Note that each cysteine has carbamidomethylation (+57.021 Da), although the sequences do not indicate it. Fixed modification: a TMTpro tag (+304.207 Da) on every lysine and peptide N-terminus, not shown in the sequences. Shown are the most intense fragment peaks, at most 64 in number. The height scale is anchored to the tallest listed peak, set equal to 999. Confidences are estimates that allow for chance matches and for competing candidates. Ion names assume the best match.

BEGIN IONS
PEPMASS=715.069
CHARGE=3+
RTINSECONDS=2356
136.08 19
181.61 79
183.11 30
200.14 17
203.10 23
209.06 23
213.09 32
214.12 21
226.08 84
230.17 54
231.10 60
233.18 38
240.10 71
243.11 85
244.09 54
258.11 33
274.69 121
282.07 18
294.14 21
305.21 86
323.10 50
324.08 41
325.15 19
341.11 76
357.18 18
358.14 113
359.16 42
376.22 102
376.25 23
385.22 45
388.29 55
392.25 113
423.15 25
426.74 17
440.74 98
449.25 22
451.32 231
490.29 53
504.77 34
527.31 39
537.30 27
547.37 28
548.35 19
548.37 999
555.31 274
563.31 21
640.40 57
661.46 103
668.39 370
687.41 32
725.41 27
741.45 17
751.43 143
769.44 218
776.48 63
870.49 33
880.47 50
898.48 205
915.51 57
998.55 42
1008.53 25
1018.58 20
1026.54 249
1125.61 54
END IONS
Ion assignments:
451.32	y1 +K
548.37	y2 +P
274.69	y2 2+
661.46	y3 +L
776.48	y4 +D
1018.58	y6 +NQ
392.25	b1 +S
555.31	b2 +Y
668.39	b3 +L
769.44	b4 +T
898.48	b5 +E
1026.54	b6 +Q
1125.61	b7 +V
537.30	b2-H2O
751.43	b4-H2O
880.47	b5-H2O
1008.53	b6-H2O
527.31	a2
640.40	a3
741.45	a4
870.49	a5
998.55	a6
203.10	int TE-CO
213.09	int TE-H2O
214.12	int VN
231.10	int TE
240.10	int EQ-H2O
243.11	int NQ
244.09	int QD
258.11	int EQ
357.18	int EQV
358.14	int NQD
359.16	int TEQ
136.08	Imm-Y
305.21	intact tag
Top candidate: SYLTEQVNQDLPK (99%)
Mods: only the fixed ones
Chemical formula: C83[13C]14H157N19[15N]4O30
Explained intensity: 77%
Bonds covered: 11 of 12
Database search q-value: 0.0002
Source protein: Phosphoenolpyruvate carboxykinase [GTP], mitochondrial (PCK2, Q16822)
Position in protein: 612-624
Organism: Homo sapiens

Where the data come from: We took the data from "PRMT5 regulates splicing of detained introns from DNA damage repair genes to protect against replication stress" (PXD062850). The sample originates from Homo sapiens. Conditions of this sample: material: Merkel cell carcinoma cells. The protease here was trypsin. Spectra from Orbitrap Eclipse, fragmentation method HCD.